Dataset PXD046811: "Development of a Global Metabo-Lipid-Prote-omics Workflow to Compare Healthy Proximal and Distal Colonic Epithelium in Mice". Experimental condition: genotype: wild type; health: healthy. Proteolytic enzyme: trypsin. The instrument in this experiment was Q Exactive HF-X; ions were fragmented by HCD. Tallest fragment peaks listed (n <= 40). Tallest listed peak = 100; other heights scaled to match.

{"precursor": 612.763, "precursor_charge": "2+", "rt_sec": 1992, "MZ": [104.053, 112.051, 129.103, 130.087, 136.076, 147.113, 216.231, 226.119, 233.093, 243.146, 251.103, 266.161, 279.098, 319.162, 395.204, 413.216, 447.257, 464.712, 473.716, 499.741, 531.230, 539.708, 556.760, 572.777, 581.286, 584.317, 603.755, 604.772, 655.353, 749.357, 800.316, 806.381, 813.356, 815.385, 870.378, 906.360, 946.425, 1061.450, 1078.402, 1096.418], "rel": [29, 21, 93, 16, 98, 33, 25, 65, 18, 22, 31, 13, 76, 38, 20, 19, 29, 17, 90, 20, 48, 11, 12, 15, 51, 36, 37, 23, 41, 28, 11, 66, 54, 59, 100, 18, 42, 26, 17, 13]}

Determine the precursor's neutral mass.
1223.511 Da; that is (m/z − 1.00728) times 2.

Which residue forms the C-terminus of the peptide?
K, lysine.

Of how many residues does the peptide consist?
Peptide length = 10 residues.

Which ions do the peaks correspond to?
104.053 -> immonium M | 129.103 -> y1-H2O | 130.087 -> y1-NH3 | 136.076 -> immonium Y | 147.113 -> y1 | 251.103 -> a2 | 266.161 -> int. HK | 279.098 -> b2 | 319.162 -> y3 | 447.257 -> y4 | 464.712 -> y8-H2O^2 | 473.716 -> y8^2 | 531.230 -> y9^2 | 539.708 -> b9^2 | 584.317 -> y5 | 603.755 -> prec-H2O^2 | 655.353 -> y6 | 815.385 -> y7 | 906.360 -> b7 | 946.425 -> y8 | 1061.450 -> y9 | 1078.402 -> b9

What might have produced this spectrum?
YDMC[+57.0215]AHKGDK - 0.99

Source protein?
Mucin-2 (Fcgbp, E9Q9C6), residues 2256 to 2265.

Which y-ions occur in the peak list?
y1, y3, y4, y5, y6, y7, y8 and y9.